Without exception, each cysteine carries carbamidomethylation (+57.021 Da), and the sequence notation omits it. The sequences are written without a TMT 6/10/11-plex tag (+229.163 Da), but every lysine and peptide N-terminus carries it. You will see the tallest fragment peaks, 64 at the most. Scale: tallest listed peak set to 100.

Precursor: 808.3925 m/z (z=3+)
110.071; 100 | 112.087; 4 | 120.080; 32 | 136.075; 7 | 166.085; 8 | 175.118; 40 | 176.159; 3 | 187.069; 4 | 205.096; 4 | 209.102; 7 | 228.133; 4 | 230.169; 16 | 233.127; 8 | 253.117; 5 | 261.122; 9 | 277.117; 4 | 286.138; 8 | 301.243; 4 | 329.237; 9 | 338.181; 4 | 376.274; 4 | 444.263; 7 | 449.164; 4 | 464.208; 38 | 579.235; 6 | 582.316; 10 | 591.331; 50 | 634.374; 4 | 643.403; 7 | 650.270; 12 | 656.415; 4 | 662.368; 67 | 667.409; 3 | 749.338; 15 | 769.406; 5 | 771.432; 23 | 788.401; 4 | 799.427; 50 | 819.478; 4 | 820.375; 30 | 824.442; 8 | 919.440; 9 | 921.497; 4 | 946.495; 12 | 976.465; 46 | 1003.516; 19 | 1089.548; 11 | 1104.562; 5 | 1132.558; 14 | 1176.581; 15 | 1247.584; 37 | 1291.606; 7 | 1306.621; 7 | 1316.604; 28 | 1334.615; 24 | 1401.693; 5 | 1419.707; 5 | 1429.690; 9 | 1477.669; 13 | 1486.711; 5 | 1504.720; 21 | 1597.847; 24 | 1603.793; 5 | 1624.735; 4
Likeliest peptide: VFDAHFGEDSLGVAVADSSDR
Conf.: 99%
Calculated monoisotopic mass: 2422.1604 Da | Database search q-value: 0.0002 | Species: Nematostella vectensis | Stretches of unproven order: F2-D3, S18-D20
Fragment assignments:
110.071; 100 "immonium H" | 112.087; 4 "immonium R-17" | 120.080; 32 "immonium F" | 136.075; 7 "n/a" | 166.085; 8 "n/a" | 175.118; 40 "y1" | 176.159; 3 "n/a" | 187.069; 4 "int DA" | 205.096; 4 "int FG" | 209.102; 7 "int AH" | 228.133; 4 "int GVA" | 230.169; 16 "cleaved tag" | 233.127; 8 "n/a" | 253.117; 5 "n/a" | 261.122; 9 "n/a" | 277.117; 4 "n/a" | 286.138; 8 "int VAD" | 301.243; 4 "a1" | 329.237; 9 "b1" | 338.181; 4 "n/a" | 376.274; 4 "n/a" | 444.263; 7 "n/a" | 449.164; 4 "int FGED" | 464.208; 38 "y4" | 579.235; 6 "y5" | 582.316; 10 "n/a" | 591.331; 50 "b3" | 634.374; 4 "a4" | 643.403; 7 "n/a" | 650.270; 12 "y6" | 656.415; 4 "n/a" | 662.368; 67 "b4" | 667.409; 3 "n/a" | 749.338; 15 "y7" | 769.406; 5 "n/a" | 771.432; 23 "a5" | 788.401; 4 "n/a" | 799.427; 50 "b5" | 819.478; 4 "n/a" | 820.375; 30 "y8" | 824.442; 8 "n/a" | 919.440; 9 "y9" | 921.497; 4 "n/a" | 946.495; 12 "b6" | 976.465; 46 "y10" | 1003.516; 19 "b7" | 1089.548; 11 "y11" | 1104.562; 5 "a8" | 1132.558; 14 "b8" | 1176.581; 15 "y12" | 1247.584; 37 "b9" | 1291.606; 7 "y13" | 1306.621; 7 "a10" | 1316.604; 28 "b10-18" | 1334.615; 24 "b10" | 1401.693; 5 "n/a" | 1419.707; 5 "n/a" | 1429.690; 9 "b11-18" | 1477.669; 13 "y15" | 1486.711; 5 "b12-18" | 1504.720; 21 "b12" | 1597.847; 24 "n/a" | 1603.793; 5 "b13" | 1624.735; 4 "y16"

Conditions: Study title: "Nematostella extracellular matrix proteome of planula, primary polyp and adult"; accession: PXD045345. organism=Nematostella vectensis. The sample: material: decellularized mesoglea (extracellular matrix). The proteins underwent trypsin digestion. Analysis was carried out on Q Exactive.